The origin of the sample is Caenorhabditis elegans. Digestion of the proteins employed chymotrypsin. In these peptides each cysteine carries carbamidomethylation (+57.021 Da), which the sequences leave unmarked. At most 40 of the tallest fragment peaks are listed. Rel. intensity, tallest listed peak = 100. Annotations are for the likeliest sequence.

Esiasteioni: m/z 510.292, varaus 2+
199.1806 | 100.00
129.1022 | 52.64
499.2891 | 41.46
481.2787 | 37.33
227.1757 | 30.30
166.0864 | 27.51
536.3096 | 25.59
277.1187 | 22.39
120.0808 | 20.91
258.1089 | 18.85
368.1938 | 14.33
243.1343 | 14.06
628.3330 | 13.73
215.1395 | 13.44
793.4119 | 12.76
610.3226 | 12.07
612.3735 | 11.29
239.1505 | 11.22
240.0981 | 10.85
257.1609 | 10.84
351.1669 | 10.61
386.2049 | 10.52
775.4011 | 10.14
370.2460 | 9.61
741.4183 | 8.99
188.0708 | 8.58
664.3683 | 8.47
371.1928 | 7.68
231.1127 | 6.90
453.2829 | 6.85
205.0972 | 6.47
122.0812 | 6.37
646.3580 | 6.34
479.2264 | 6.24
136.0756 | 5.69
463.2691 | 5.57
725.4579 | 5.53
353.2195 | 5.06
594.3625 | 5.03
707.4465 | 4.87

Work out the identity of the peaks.
166.0864  y1
536.3096  y4
664.3683  y5
793.4119  y6
227.1757  b2
612.3735  b5
725.4579  b6
277.1187  y2-H2O
646.3580  y5-H2O
775.4011  y6-H2O
594.3625  b5-H2O
707.4465  b6-H2O
199.1806  a2
215.1395  int. LE-CO
240.0981  int. EQ-H2O
243.1343  int. LE
257.1609  int. QK
258.1089  int. EQ
368.1938  int. EQK-H2O
370.2460  int. QKI
371.1928  int. LEQ
386.2049  int. EQK
499.2891  int. LEQK
120.0808  immonium F

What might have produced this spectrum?
LLEQKIEF (prob. 0.99)

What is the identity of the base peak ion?
mz=199.1806; ion=a2; description=the first 2 residues (LL), charge 1+, minus CO